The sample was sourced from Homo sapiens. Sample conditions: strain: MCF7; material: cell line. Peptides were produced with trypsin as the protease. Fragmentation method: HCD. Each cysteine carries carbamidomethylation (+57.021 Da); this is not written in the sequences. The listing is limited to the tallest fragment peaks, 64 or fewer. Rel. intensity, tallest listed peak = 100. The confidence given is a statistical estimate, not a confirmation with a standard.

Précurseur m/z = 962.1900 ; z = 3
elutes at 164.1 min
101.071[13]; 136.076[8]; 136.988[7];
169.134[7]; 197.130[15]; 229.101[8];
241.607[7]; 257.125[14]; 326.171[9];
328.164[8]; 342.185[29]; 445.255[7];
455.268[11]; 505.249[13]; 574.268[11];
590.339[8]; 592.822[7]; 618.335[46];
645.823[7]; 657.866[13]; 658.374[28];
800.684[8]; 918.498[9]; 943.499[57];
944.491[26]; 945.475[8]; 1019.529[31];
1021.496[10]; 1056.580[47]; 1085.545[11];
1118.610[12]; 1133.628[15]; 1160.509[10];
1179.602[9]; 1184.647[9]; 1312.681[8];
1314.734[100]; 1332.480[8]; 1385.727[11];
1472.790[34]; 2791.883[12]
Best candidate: LPMLYPEVIQQVSAPVVTSTTQEKPK picked at isotope +1 (90%)
PTMs: none | Molecular formula: C130H215N31O40S | Calculated monoisotopic mass: 2882.5463 Da | Matched intensity: 78% | From protein: Dual E2 ubiquitin-conjugating enzyme/E3 ubiquitin-protein ligase BIRC6 (BIRC6, Q9NR09) | Organism: Homo sapiens | Neutral mass: 2883.548 Da (M+1 peak) | Stretches of unproven order: P2-M3, P6-V8, S13-A14, P15-V16, S19-K26
Fragment assignments: 918.498 y8, 1019.529 y9, 1118.610 y10, 1314.734 y12, 657.866 y12^2+, 1472.790 y14, 1133.628 y21^2+, 1385.727 y25^2+, 342.185 b3, 455.268 b4, 618.335 b5, 943.499 b8, 1056.580 b9, 1184.647 b10, 1312.681 b11, 590.339 a5, 169.134 int(PV-CO), 197.130 int(PV), 229.101 int(PM), 257.125 int(QQ), 326.171 int(PEV), 505.249 int(PMLY), 101.071 imm Q, 136.076 imm Y, 658.374 y12^2+ isotope